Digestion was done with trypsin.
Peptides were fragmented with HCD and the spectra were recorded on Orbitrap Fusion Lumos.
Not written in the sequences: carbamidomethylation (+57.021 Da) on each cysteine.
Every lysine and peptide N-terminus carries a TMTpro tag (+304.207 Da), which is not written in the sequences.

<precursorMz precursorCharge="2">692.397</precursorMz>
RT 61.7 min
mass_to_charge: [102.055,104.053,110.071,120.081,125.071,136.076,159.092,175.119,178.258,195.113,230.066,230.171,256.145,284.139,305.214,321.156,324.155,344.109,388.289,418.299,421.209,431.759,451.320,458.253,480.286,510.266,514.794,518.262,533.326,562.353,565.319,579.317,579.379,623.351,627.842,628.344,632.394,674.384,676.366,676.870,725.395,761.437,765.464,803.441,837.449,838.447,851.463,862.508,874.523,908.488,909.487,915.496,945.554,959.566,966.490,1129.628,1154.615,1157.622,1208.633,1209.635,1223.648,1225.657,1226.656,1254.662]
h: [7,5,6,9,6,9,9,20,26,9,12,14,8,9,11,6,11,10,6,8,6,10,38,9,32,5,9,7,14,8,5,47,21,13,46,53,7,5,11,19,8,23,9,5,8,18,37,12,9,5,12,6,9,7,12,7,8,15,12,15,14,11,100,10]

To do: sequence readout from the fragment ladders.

For the precursor at m/z 692.397 in charge state 2+, the neutral mass is 1382.779 Da.

y ions read from the C-terminal end; the starting point is water plus a proton (19.018):
y1 175.119: +156.101 = R
y ion 510.266: +335.147 = an unread stretch
y ion 623.351: +113.085 = L/I
y ion 851.463: +228.112 = perhaps D + L/I, or E + V, or M + P (order unknown)
y ion 966.490: +115.027 = D
Taking the last y ion from MH+ leaves 417.30 = L/I with the terminal +304.21

b ions: N-terminus first, starting mass one proton (1.007):
b1 418.299: +417.292 = L/I with the terminal +304.21
b2 533.326: +115.027 = D
b3 632.394: +99.068 = V
b4 761.437: +129.043 = E
b5 874.523: +113.086 = L/I
b6 945.554: +71.031 = A
Last b -> MH+ - H2O (whole peptide): 420.22 = an unread stretch

Between the cleavages of b 945.554 and y 175.119, by the precursor mass: 264.12 = perhaps T + Y (order unknown)

Reading, N- to C-terminus: LDVELA(264.12 Da)R (unresolved stretches are given as masses). L stands for leucine or isoleucine, which have the same mass.

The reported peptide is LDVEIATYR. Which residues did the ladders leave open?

TY accounts for the 264.12 gap (calc. 264.111).
Whole peptide: calculated 1382.773 Da, measured 1382.779.

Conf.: confident, 99%
Explained peaks:
175.119  y1
510.266  y4
623.351  y5
851.463  y7
966.490  y8
418.299  b1
533.326  b2
632.394  b3
761.437  b4
874.523  b5
945.554  b6
321.156  y2-NH3
102.055  imm(E)
136.076  imm(Y)
305.214  intact tag